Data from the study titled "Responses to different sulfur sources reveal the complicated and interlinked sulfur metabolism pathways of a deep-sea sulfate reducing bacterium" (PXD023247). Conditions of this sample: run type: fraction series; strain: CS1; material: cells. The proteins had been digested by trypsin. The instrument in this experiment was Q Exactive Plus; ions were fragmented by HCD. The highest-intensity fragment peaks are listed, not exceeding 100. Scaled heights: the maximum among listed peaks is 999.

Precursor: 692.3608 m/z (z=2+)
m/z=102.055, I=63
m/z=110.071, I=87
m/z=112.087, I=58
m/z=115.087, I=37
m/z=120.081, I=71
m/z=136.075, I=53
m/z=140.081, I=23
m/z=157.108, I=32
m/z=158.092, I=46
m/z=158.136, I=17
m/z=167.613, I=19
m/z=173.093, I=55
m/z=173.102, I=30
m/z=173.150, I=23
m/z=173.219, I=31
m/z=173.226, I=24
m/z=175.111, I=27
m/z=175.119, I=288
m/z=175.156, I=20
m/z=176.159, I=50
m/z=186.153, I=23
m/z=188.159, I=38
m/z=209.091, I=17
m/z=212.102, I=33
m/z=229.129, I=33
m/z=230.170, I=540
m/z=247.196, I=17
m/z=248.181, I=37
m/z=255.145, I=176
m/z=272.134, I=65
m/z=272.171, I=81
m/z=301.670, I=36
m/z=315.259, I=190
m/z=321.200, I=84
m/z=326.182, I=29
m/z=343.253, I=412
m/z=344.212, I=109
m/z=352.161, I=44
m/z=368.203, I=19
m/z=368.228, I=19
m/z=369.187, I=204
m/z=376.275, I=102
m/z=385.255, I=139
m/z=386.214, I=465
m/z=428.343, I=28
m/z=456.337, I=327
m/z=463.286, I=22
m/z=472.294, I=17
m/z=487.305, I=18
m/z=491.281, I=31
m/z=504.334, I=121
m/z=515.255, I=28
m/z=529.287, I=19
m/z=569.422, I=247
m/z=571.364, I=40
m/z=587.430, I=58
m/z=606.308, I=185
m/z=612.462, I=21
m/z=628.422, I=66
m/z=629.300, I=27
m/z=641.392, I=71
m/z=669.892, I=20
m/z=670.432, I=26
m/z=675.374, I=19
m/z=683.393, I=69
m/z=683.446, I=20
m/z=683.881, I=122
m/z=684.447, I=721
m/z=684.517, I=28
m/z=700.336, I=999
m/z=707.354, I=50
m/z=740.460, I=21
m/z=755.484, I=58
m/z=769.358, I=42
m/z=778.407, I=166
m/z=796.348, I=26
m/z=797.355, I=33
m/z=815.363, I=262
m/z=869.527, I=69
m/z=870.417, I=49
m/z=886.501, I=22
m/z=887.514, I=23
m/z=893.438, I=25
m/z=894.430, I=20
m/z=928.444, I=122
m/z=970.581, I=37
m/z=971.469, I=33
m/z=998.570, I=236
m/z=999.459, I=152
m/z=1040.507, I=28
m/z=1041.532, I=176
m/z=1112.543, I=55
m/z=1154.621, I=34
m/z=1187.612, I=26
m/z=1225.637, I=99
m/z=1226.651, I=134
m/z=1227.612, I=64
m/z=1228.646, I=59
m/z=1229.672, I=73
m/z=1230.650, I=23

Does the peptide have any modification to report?
Yes. Modification(s): a TMT 6/10/11-plex tag on the N-terminus.

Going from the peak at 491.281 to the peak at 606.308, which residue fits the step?
The two peaks differ by 115.027; this matches aspartate (D), residue mass 115.027.

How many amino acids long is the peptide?
The peptide has 9 residues.

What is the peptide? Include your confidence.
(tmt)-NFDTYELPR
Assignment confidence: 99%

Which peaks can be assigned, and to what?
102.055: immonium E | 112.087: immonium R-NH3 | 120.081: immonium F | 136.075: immonium Y | 157.108: y1-H2O+ | 158.092: y1-NH3+ | 175.119: y1+ | 230.170: cleaved tag | 255.145: y2-NH3+ | 272.171: y2+ | 344.212: b1+ | 368.228: y3-NH3+ | 385.255: y3+ | 463.286: a2+ | 491.281: b2+ | 606.308: b3+ | 707.354: b4+ | 778.407: y6+ | 870.417: b5+ | 893.438: y7+ | 971.469: a6+ | 999.459: b6+ | 1040.507: y8+ | 1112.543: b7+
Apparently also in the isolation window: (tmt)-LLLDANEPNR (2+, m/z 692.39): 386.214: y3+ | 456.337: b2+ | 515.255: y4+ | 569.422: b3+ | 629.300: y5+ | 684.447: b4+ | 700.336: y6+ | 755.484: b5+ | 815.363: y7+ | 869.527: b6+ | 928.444: y8+ | 998.570: b7+ | 1041.532: y9+